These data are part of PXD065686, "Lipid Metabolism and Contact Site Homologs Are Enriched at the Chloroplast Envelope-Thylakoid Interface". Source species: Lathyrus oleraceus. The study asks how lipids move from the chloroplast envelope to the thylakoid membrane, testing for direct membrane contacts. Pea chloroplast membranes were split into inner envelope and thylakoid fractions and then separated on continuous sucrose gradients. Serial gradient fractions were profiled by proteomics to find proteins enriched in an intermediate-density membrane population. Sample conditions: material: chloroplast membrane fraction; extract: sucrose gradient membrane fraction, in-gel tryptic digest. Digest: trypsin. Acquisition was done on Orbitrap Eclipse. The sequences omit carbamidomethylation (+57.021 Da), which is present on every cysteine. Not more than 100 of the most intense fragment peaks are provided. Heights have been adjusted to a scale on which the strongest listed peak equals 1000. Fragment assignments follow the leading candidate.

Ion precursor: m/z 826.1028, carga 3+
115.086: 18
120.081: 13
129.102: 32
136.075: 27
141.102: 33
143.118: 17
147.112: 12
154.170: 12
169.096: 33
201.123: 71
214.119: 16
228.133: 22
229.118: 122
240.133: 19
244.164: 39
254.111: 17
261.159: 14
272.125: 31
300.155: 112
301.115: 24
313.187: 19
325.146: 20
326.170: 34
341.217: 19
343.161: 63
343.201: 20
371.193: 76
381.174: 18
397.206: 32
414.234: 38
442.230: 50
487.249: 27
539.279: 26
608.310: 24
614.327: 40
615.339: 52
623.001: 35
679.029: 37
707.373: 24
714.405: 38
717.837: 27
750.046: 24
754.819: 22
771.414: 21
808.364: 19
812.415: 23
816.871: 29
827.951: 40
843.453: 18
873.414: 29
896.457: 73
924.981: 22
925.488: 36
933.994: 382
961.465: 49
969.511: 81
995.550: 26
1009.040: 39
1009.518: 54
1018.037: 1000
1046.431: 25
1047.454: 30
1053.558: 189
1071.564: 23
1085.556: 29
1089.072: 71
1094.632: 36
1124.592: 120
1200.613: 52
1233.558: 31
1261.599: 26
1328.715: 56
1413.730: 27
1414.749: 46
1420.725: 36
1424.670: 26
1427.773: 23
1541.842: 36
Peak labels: 147.112 (y(1)+ +K) | 244.164 (y(2)+ +P) | 487.249 (y(4)+ +NE) | 615.339 (y(5)+ +K) | 714.405 (y(6)+ +V) | 843.453 (y(7)+ +E) | 1071.564 (y(9)+ +EV) | 1200.613 (y(10)+ +E) | 1328.715 (y(11)+ +K) | 1427.773 (y(12)+ +V) | 771.414 (y(13)++ +N) | 827.951 (y(14)++ +I) | 933.994 (y(16)++ +PD) | 969.511 (y(17)++ +A) | 1018.037 (y(18)++ +P) | 1053.558 (y(19)++ +A) | 1089.072 (y(20)++ +A) | 1124.592 (y(21)++ +A) | 229.118 (b(2)+ +VE) | 300.155 (b(3)+ +A) | 371.193 (b(4)+ +A) | 442.230 (b(5)+ +A) | 539.279 (b(6)+ +P) | 707.373 (b(8)+ +AP) | 129.102 (y(1)-H2O+) | 925.488 (y(8)-NH3+) | 924.981 (y(16)-H2O++) | 1009.040 (y(18)-H2O++) | 1009.518 (y(18)-NH3++) | 201.123 (a(2)+) | 414.234 (a(5)+) | 141.102 (int AP-CO) | 169.096 (int AP) | 214.119 (int NV) | 228.133 (int IN) | 240.133 (int AAP) | 254.111 (int EAA-H2O) | 272.125 (int EAA) | 326.170 (int PDI) | 343.161 (int DIN) | 381.174 (int PAPD) | 397.206 (int APDI)
Match: VEAAAPAPDINVKEEVEVKNEPK
Chance of being right: 99%
Mods: none | Theoretical neutral mass: 2475.2857 Da | Precursor neutral mass: 2475.287 Da | Residues whose order the peaks leave open: V1-E2, E15-V16, N20-E21